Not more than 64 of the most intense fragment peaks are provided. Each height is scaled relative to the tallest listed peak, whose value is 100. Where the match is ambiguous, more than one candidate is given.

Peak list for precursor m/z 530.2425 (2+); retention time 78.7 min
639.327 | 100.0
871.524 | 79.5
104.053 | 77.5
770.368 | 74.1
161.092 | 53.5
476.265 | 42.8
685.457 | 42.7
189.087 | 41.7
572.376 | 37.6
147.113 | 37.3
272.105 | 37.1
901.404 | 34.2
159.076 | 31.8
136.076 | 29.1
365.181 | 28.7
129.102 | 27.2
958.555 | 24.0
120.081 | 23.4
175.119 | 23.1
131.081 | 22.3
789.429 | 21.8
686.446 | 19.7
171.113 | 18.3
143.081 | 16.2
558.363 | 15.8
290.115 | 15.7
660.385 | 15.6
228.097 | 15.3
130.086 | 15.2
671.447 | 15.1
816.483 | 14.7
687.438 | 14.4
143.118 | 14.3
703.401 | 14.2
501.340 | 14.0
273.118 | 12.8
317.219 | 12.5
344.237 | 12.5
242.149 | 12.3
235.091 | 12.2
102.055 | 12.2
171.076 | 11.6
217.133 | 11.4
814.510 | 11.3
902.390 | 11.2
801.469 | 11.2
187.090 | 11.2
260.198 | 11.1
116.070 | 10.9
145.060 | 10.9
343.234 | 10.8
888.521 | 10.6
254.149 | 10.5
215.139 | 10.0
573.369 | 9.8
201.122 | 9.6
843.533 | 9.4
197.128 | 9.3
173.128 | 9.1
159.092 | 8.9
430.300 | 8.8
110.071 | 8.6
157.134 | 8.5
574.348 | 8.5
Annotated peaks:
- 175.119: y1 +R
- 476.265: y4 +GLM
- 639.327: y5 +Y
- 770.368: y6 +M
- 901.404: y7 +M
- 159.076: b2 +AS
- 290.115: b3 +M
- 272.105: b3-H2O
- 131.081: a2
- 104.053: Imm-M
- 136.076: Imm-Y
Likeliest peptide: ASMMYGLMR
Probability: 0.99
Modified residues: none; Molecular formula: C44H74N12O12S3; Explained intensity: 34%; Cleavages seen: 5 of 8; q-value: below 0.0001; Neutral mass: 1058.470 Da; Residues the ladder does not order: A1-S2, G6-M8
Probable co-eluting peptide: TSGELAALGLK (2+), giving y1 147.113, b2 189.087, y2 260.198, y3 317.219, y4 430.300, y5 501.340, y6 572.376, y7 685.457, y9 871.524, y10 958.555

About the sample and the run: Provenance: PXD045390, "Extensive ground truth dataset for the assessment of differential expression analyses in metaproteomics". The proteins underwent trypsin digestion. Fragmentation by HCD; spectra measured on Orbitrap Exploris 480.